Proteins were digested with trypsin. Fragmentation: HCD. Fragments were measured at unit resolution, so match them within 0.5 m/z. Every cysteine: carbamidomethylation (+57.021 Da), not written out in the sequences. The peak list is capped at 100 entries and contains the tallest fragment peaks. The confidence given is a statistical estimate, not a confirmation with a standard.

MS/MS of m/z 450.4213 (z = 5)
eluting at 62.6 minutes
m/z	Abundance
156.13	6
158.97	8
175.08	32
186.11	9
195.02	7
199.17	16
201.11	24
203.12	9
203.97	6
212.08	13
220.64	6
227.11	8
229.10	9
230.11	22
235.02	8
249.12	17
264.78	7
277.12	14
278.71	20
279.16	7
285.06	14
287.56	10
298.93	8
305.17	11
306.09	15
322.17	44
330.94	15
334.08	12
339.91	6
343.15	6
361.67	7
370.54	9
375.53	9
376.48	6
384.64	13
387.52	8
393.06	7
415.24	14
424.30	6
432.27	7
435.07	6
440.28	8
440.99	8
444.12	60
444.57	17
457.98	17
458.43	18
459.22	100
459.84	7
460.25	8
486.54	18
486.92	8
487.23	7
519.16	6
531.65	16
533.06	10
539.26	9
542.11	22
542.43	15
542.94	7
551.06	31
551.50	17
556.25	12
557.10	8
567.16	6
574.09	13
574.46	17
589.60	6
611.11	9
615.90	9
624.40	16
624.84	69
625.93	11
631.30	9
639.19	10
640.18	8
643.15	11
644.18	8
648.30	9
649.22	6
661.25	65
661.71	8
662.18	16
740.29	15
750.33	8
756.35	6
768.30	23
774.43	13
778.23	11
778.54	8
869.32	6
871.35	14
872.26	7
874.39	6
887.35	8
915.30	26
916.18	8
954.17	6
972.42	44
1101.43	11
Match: FETDREHFADLLLSN[Deamidated]HFR 99%
Modified residues: deamidation on N15
Elemental formula: C101H146N28O31
Share of listed intensity explained: 40%
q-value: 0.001
Residues the ladder does not order: F1-E2, T3-E6, F8-A9, S14-N15
Assigned peaks: 459.22 -> y3 | 624.84 -> b10^2+ | 661.25 -> y5 | 444.12 -> y7^2+ | 322.17 -> y2 | 175.08 -> y1 | 915.30 -> b7 | 230.11 -> y3^2+ | 458.43 -> b7^2+ | 249.12 -> a2 | 277.12 -> b2 | 774.43 -> y6 | 556.25 -> y4-H2O | 305.17 -> y2-NH3 | 778.23 -> b6 | 631.30 -> b5-H2O | 615.90 -> b10-H2O^2+ | 887.35 -> y7 or a7 | 916.18 -> b7 M+1 | 750.33 -> a6 | 567.16 -> b9^2+ | 756.35 -> y6-H2O